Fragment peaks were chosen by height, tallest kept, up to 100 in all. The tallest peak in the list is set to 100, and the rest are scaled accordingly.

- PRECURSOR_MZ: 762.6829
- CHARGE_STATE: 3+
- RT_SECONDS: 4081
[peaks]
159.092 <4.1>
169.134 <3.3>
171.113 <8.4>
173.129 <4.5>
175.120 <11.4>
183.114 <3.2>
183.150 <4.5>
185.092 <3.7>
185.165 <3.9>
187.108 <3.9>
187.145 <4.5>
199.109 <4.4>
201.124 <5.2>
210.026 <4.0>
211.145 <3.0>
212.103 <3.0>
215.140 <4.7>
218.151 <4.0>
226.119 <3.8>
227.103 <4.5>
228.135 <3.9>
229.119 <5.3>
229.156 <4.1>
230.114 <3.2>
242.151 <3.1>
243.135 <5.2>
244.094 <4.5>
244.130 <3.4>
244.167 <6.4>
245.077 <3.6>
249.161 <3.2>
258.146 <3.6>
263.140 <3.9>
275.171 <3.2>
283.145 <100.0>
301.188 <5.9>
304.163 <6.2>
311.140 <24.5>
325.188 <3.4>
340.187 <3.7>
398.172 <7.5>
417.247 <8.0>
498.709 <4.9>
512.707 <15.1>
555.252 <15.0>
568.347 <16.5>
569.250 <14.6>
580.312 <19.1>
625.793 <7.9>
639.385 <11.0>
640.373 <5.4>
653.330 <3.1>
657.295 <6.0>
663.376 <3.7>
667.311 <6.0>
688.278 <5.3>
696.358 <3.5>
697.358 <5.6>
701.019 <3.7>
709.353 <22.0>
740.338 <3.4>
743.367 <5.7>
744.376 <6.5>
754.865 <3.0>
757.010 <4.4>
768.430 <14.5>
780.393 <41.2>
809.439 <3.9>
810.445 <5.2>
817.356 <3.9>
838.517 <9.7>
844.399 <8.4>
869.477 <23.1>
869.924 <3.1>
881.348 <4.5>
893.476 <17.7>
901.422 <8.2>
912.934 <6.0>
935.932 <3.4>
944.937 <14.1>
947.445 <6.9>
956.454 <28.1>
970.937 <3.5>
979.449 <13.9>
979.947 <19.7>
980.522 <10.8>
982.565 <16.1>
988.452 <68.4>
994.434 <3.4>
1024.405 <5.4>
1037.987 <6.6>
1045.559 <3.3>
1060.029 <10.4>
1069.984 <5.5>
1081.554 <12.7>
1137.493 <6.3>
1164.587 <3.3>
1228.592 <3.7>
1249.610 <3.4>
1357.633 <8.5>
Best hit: FYSSNSDKEM(ox)TSLAEYIER
Estimated confidence: near certain
PTMs: oxidation on M10
Elemental formula: C98H148N24O37S
Calculated mass: 2285.0158 Da
Precursor error: +4.8 ppm
Precursor neutral mass: 2285.027 Da
Stretches of unproven order: S6-D7, T11-S12
Annotated peaks: y(1) 175.120, y(2) 304.163, y(3) 417.247, y(4) 580.312, y(5) 709.353, y(6) 780.393, y(7) 893.476, y(9) 1081.554, y(10) 1228.592, y(11) 1357.633, y(12)^2 743.367, y(14)^2 844.399, y(15)^2 901.422, y(16)^2 944.937, y(17)^2 988.452, y(18)^2 1069.984, b(2) 311.140, b(3) 398.172, y(10)-CH4SO 1164.587, y(16)-CH4SO^2 912.934, y(16)-H2O^2 935.932, y(17)-CH4SO^2 956.454, y(17)-H2O^2 979.449, y(17)-NH3^2 979.947, y(18)-CH4SO^2 1037.987, b(12)-H2O^2 688.278, a(2) 283.145, parent-NH3^3 757.010, internal SL-CO 173.129, internal SL-H2O 183.114, internal SL 201.124, internal IE-CO 215.140, internal IE 243.135, internal DK 244.130, internal KE 258.146

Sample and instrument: Proteolysis was carried out with trypsin. MS/MS on Q Exactive, fragmentation by HCD.